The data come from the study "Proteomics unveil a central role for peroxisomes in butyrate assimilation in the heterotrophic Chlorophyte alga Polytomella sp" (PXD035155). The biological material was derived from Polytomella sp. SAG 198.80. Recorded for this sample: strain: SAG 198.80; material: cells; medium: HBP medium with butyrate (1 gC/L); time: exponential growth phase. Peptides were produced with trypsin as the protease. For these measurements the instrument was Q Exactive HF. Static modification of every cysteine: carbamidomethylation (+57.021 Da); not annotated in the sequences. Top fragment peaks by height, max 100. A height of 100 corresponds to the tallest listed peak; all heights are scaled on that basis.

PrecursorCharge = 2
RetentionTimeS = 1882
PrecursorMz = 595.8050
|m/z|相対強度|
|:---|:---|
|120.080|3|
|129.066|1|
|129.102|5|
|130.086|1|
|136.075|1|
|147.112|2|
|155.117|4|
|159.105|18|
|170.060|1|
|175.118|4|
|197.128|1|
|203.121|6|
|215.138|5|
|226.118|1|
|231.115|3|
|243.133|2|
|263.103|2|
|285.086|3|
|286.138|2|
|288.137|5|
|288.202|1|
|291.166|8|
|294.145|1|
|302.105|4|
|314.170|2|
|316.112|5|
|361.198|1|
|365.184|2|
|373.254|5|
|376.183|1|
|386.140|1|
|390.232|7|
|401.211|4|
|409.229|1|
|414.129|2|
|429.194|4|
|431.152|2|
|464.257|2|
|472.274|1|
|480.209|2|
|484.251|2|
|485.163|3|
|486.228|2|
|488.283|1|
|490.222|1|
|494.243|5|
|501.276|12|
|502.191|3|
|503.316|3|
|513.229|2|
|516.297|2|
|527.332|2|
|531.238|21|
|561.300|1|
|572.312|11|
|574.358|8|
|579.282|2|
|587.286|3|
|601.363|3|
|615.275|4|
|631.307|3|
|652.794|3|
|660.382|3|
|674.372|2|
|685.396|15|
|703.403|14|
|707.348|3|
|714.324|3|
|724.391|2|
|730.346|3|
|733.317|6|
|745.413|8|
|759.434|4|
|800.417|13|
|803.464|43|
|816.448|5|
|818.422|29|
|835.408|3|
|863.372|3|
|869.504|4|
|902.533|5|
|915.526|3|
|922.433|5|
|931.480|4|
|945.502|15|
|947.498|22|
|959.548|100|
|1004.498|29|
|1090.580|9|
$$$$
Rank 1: SVWDEALVSGK
How sure: very strong, 99%
Lower-ranked matches: none close
Modifications: none
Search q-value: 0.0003
Protein match: Uncharacterized protein (PPAR00522_LOCUS12804, A0A7S0YHY0)
Residues: 48-58
Measured neutral mass: 1189.595 Da
Annotated peaks:
m/z 147.112: y1 +K
m/z 291.166: y3 +SG
m/z 390.232: y4 +V
m/z 503.316: y5 +L
m/z 574.358: y6 +A
m/z 703.403: y7 +E
m/z 818.422: y8 +D
m/z 1004.498: y9 +W
m/z 129.102: y1-H2O
m/z 130.086: y1-NH3
m/z 800.417: y8-H2O
m/z 494.243: y9-NH3 2+
m/z 587.286: precursor-NH3 2+
m/z 314.170: int. EAL
m/z 316.112: int. DEA
m/z 429.194: int. DEAL
m/z 431.152: int. WDE
m/z 502.191: int. WDEA
Probable co-eluting peptide: VMGVTTLDVVR (2+, m/z 595.33): y1 175.118, b2 231.115, b3 288.137, y3 373.254, y4 488.283, y5 601.363, y7 803.464, y9 959.548, y10 1090.580